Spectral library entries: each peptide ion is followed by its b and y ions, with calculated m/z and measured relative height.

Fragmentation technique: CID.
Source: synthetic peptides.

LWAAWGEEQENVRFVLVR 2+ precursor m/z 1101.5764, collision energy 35
371.208 195 b3
387.271 195 y3
442.245 79 b4
486.340 225 y4
566.335 60 y9++
628.324 265 b5
630.365 654 y10++
633.408 579 y5
694.886 812 y11++
759.407 150 y12++
785.376 54 b13++
787.918 275 y13++
789.509 101 y6
814.388 210 b7
858.910 67 b14++
880.958 298 y14++
888.578 188 y7
908.444 94 b15++
916.476 431 y15++
943.431 346 b8
951.995 531 y16++
1002.621 999 y8
1014.521 299 b17++
1045.034 355 y17++
1071.489 745 b9
1131.663 86 y9
1200.532 226 b10
1259.722 606 y10
1314.575 71 b11
1388.765 150 y11
1413.643 141 b12
1517.807 71 y12
1569.745 424 b13
1574.828 230 y13
1716.813 97 b14
1760.908 76 y14
1815.881 257 b15
1831.945 54 y15
1902.982 48 y16
1928.965 255 b16

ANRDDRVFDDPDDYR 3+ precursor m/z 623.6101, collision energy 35
175.119 3 y1
186.087 1 b2
227.108 1 y3++
229.111 1 b4++
333.148 4 y5++
338.182 647 y2
342.188 7 b3
364.675 14 b6++
390.662 1 y6++
414.210 4 b7++
448.175 1 y7++
453.209 42 y3
457.215 130 b4
487.744 10 b8++
521.709 3 y8++
545.257 214 b9++
568.236 6 y4
572.242 50 b5
602.771 998 b10++
649.294 31 y10++
651.297 4 b11++
665.289 304 y5
706.807 79 y11++
708.811 115 b12++
728.343 2 b6
764.321 7 y12++
766.324 999 b13++
780.316 56 y6
827.412 1 b7
842.372 2 y13++
847.856 22 b14++
895.343 6 y7
899.393 1 y14++
974.480 1 b8
1042.411 4 y8
1089.507 5 b9
1141.480 3 y9
1204.534 3 b10
1297.581 1 y10

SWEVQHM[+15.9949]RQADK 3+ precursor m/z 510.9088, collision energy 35
147.113 4 y1
167.092 1 y3++
231.121 1 y4++
262.140 4 y2
274.119 169 b2
309.172 2 y5++
333.177 2 y3
382.690 19 y6++
384.177 3 b6++
403.161 31 b3
451.219 40 y7++
457.695 6 b7++
461.235 8 y4
502.230 24 b4
515.248 5 y8++
535.745 4 b8++
564.783 113 y9++
599.775 5 b9++
617.337 4 y5
629.304 999 y10++
630.288 232 b5
635.293 10 b10++
692.807 172 b11++
722.344 40 y11++
764.372 3 y6
767.347 6 b6
901.431 3 y7
914.383 1 b7
1029.489 1 y8
1070.484 1 b8